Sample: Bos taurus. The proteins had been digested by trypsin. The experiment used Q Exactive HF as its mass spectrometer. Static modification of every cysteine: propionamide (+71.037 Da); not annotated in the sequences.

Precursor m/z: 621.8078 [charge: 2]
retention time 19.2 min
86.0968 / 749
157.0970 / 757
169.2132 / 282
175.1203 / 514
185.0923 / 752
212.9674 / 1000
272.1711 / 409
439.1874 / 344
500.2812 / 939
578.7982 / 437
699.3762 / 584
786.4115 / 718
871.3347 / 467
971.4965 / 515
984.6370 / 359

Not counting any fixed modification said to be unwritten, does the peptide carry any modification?
No, none.

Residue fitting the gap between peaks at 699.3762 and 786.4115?
The two peaks differ by 87.0353; this matches serine (S), residue mass 87.0320.

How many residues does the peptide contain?
12 residues in total.

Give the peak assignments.
175.12 is y1 | 500.28 is y4 | 699.38 is y6 | 786.41 is y7 | 971.50 is y9 | 185.09 is b2 | 439.19 is b5-H2O | 157.10 is a2 | 86.10 is imm. L/I

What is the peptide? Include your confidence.
1) SPSGQSQAPLDR, firm